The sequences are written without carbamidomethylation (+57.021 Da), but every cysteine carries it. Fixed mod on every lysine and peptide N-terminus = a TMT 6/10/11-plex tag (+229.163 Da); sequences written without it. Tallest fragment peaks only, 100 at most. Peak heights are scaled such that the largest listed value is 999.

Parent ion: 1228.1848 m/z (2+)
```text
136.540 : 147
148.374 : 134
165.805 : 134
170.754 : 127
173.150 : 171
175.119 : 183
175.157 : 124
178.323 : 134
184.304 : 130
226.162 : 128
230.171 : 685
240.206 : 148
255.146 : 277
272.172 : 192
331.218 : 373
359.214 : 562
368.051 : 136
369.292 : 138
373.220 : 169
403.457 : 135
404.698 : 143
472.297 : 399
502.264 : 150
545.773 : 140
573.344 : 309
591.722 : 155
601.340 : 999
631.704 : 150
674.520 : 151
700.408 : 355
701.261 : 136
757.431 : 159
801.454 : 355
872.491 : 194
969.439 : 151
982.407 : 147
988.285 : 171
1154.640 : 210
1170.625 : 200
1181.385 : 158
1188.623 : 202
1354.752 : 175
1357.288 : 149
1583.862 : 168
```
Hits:
#1 EIEVTATQSIPSLLLEETPR: high, 99%
Modifications: only the fixed ones
Matched intensity: 63%
Bond coverage: 13 of 19
Precursor neutral mass: 2454.355 Da
Residues whose order the peaks leave open: T7-Q8, P11-E16
Assigned peaks: 175.119 (y1); 230.171 (whole tag); 255.146 (y2-NH3); 272.172 (y2); 331.218 (a1); 359.214 (b1); 373.220 (y3); 472.297 (b2); 502.264 (y4); 573.344 (a3); 601.340 (b3); 700.408 (b4); 801.454 (b5); 872.491 (b6); 1154.640 (y10); 1170.625 (b9-H2O); 1188.623 (b9); 1354.752 (y12); 1583.862 (y14)

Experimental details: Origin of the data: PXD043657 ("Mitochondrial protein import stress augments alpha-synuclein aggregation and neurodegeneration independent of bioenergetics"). The sample was prepared from Mus musculus. Recorded for this sample: material: spinal cord, Triton X-100 insoluble fraction; extract: 0.5% Triton X-100 insoluble fraction. Proteins were digested with trypsin. Acquisition was done on Orbitrap Fusion Lumos.